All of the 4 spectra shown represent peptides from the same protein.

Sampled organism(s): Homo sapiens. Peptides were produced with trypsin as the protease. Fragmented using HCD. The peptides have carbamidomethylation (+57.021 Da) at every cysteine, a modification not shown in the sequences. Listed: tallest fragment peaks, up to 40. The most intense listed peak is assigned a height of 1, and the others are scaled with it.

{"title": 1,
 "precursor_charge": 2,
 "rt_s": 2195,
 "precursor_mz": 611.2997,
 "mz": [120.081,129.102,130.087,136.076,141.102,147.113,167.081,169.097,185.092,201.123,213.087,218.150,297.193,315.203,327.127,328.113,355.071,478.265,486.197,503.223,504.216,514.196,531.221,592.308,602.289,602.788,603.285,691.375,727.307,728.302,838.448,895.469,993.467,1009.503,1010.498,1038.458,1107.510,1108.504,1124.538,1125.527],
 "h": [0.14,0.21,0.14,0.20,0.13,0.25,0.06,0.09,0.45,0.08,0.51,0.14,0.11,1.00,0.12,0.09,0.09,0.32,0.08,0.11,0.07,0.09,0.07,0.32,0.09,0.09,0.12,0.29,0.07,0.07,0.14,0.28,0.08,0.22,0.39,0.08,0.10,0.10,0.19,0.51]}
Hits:
  PDNGFVNYPAK (confidence 99%)
Annotated peaks: 120.081 imm. F | 129.102 y1-H2O | 130.087 y1-NH3 | 136.076 imm. Y | 141.102 internal-PA-CO | 147.113 y1 | 169.097 internal-PA | 185.092 a2 | 201.123 y2-NH3 | 213.087 b2 | 218.150 y2 | 297.193 y3-H2O | 315.203 y3 | 327.127 b3 | 478.265 y4 | 503.223 a5 | 514.196 b5-NH3 | 531.221 b5 | 592.308 y5 | 602.289 precursor-H2O++ | 602.788 precursor-NH3++ | 603.285 precursor-NH3++ iso1 | 691.375 y6 | 727.307 b7-NH3 | 838.448 y7 | 895.469 y8 | 1009.503 y9 | 1107.510 y10-NH3 | 1108.504 y10-NH3 iso1 | 1124.538 y10

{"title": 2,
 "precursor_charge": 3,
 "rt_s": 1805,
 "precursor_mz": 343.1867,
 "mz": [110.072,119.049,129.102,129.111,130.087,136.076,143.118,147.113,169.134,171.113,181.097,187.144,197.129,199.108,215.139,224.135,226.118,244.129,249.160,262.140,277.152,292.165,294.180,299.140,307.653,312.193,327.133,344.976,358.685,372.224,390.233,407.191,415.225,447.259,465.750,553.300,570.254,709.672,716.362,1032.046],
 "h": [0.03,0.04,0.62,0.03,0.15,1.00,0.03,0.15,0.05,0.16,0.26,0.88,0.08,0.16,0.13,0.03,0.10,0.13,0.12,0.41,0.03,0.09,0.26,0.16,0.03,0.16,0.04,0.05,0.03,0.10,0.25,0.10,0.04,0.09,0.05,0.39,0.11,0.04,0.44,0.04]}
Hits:
  PTLYYKDK (confidence 99%)
Annotated peaks: 129.102 y1-H2O | 130.087 y1-NH3 | 136.076 imm. Y | 147.113 y1 | 171.113 a2 | 181.097 b2-H2O | 187.144 internal-TL-CO | 197.129 internal-TL-H2O | 199.108 b2 | 215.139 internal-TL | 244.129 y2-H2O | 262.140 y2 | 277.152 y4++ | 292.165 internal-YK | 294.180 b3-H2O | 299.140 internal-YY-CO | 312.193 b3 | 327.133 internal-YY | 358.685 y5++ | 372.224 y3-H2O | 390.233 y3 | 407.191 internal-YKD | 415.225 y6++ | 465.750 y7++ | 553.300 y4 | 570.254 internal-YYKD | 716.362 y5

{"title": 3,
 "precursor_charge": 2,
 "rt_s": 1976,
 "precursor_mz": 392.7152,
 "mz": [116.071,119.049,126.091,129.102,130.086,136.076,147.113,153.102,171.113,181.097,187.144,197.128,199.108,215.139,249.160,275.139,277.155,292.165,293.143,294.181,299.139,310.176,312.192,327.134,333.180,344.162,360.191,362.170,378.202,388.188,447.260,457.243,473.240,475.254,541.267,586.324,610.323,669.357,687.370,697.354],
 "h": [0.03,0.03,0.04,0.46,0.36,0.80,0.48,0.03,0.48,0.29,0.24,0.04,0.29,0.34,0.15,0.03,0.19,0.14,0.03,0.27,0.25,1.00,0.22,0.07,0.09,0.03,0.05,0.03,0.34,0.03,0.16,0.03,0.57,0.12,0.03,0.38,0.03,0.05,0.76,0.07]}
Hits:
  PTLYYK (confidence 99%)
Annotated peaks: 129.102 y1-H2O | 130.086 y1-NH3 | 136.076 imm. Y | 147.113 y1 | 171.113 a2 | 181.097 b2-H2O | 187.144 internal-TL-CO | 197.128 internal-TL-H2O | 199.108 b2 | 215.139 internal-TL | 249.160 internal-LY-CO | 277.155 internal-LY | 292.165 y2-H2O | 294.181 b3-H2O | 299.139 internal-YY-CO | 310.176 y2 | 312.192 b3 | 327.134 internal-YY | 360.191 internal-TLY-H2O | 378.202 internal-TLY | 447.260 a4 | 457.243 b4-H2O | 473.240 y3 | 475.254 b4 | 541.267 internal-TLYY | 586.324 y4 | 669.357 y5-H2O | 687.370 y5

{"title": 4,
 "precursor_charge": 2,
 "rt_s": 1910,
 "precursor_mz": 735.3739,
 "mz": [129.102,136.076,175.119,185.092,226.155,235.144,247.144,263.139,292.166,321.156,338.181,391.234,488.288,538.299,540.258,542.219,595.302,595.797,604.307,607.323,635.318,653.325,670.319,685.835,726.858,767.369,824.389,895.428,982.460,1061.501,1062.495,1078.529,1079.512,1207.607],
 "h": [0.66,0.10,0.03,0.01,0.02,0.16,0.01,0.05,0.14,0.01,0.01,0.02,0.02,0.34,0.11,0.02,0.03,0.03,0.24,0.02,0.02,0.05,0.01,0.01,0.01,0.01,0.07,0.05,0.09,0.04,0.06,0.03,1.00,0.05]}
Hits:
  VYKPSAGNN(+0.98)SLYR (confidence 98%)
Annotated peaks: 136.076 imm. Y | 175.119 y1 | 185.092 internal-PS | 226.155 internal-KP | 235.144 a2 | 263.139 b2 | 292.166 internal-YK | 321.156 y2-NH3 | 338.181 y2 | 391.234 b3 | 488.288 b4 | 538.299 y4 | 540.258 y10++ | 542.219 internal-PSAGNN(+0.98) | 595.302 y11-H2O++ | 595.797 y11-NH3++ | 604.307 y11++ | 635.318 y5-H2O | 653.325 y5 | 685.835 y12++ | 726.858 precursor-NH3++ | 767.369 y6 | 824.389 y7 | 895.428 y8 | 982.460 y9 | 1061.501 y10-H2O | 1062.495 y10-NH3 | 1079.512 y10 | 1207.607 y11

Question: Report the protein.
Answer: Beta-2-glycoprotein 1 (APOH, P02749).

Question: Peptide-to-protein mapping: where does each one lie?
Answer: VYKPSAGNNSLYR (155-167), PDNGFVNYPAK (211-221), PTLYYK (222-227), PTLYYKDK (222-229).

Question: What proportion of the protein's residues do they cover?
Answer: Coverage = 32/345 residues = 9%.